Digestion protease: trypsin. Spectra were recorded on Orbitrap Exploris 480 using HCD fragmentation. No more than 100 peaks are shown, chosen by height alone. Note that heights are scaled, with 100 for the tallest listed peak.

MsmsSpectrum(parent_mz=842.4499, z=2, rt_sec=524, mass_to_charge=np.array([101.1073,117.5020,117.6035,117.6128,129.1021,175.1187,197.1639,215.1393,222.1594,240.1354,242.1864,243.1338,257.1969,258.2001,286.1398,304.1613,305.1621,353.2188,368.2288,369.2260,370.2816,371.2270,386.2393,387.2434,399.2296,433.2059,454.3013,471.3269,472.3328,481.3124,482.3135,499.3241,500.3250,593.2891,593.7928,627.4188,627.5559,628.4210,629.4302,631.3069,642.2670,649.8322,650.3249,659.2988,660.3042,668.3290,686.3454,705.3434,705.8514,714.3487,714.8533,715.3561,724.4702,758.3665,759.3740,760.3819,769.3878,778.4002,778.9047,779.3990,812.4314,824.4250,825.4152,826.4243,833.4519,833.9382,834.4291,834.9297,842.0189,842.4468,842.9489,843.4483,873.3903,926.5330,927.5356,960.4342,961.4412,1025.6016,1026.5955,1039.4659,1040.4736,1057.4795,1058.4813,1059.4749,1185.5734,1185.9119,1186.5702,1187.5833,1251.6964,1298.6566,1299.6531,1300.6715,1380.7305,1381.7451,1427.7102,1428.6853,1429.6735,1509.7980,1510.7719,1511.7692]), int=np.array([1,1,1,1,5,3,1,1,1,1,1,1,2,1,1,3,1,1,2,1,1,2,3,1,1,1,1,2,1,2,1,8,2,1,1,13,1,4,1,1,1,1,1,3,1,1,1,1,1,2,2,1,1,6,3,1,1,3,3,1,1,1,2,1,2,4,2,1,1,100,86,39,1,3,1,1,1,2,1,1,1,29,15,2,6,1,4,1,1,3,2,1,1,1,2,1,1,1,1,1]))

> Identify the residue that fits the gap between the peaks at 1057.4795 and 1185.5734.
Gap of 128.0939 observed, consistent with residue mass 128.0950 for lysine (K).

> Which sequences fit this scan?
KKEIKPSDVPEEER
How sure: 99%

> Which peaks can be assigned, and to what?
* 842.4468 = parent²⁺
* 842.9489 = parent²⁺ isotope
* 843.4483 = parent²⁺ 2nd isotope
* 1057.4795 = y9
* 1058.4813 = y9 isotope
* 627.4188 = b5
* 499.3241 = b4
* 758.3665 = y6
* 1185.5734 = y10
* 833.9382 = parent-NH3²⁺
* 628.4210 = b5 isotope
* 1186.5702 = y10 isotope
* 778.9047 = y13²⁺ isotope
* 778.4002 = y13²⁺
* 386.2393 = b3
* 659.2988 = y5
* 926.5330 = b8
* 1298.6566 = y11
* 304.1613 = y2
* 759.3740 = y6 isotope
* 175.1187 = y1
* 714.3487 = y12²⁺
* 257.1969 = b2
* 1299.6531 = y11 isotope
* 368.2288 = b3-H2O
* 471.3269 = a4
* 1427.7102 = y12
* 500.3250 = b4 isotope
* 481.3124 = b4-H2O
* 371.2270 = internal-KEI
* 714.8533 = y12²⁺ isotope
* 1025.6016 = b9
* 927.5356 = b8 isotope
* 433.2059 = y3
* 1380.7305 = b12
* 660.3042 = y5 isotope
* 593.2891 = y10²⁺
* 705.8514 = y12-H2O²⁺ isotope
* 960.4342 = y8
* 1187.5833 = y10 2nd isotope
* 873.3903 = y7
* 387.2434 = b3 isotope
* 1381.7451 = b12 isotope
* 482.3135 = b4-H2O isotope
* 705.3434 = y12-H2O²⁺
* 101.1073 = a1
* 242.1864 = internal-IK
* 649.8322 = y11²⁺
* 1039.4659 = y9-H2O
* 642.2670 = y5-NH3
* 629.4302 = b5 2nd isotope
* 258.2001 = b2 isotope
* 353.2188 = internal-KEI-H2O
* 593.7928 = y10²⁺ isotope
* 1251.6964 = b11
* 1040.4736 = y9-H2O isotope
* 760.3819 = y6 2nd isotope
* 243.1338 = internal-EI
* 215.1393 = internal-EI-CO
* 715.3561 = y12²⁺ 2nd isotope
* 961.4412 = y8 isotope
* 724.4702 = b6
* 472.3328 = a4 isotope
* 305.1621 = y2 isotope

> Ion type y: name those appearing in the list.
y1, y2, y3, y5, y6, y7, y8, y9, y10, y11, y12 and y13.

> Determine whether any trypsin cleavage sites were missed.
n = 2; after K1 and K2.

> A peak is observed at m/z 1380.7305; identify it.
The peak at m/z 1380.7305 comes from b12, that is, the first 12 residues (KKEIKPSDVPEE), charge 1+.

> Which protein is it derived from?
succinate dehydrogenase (Amuc_0985, B2UQS9), residues 315 to 328.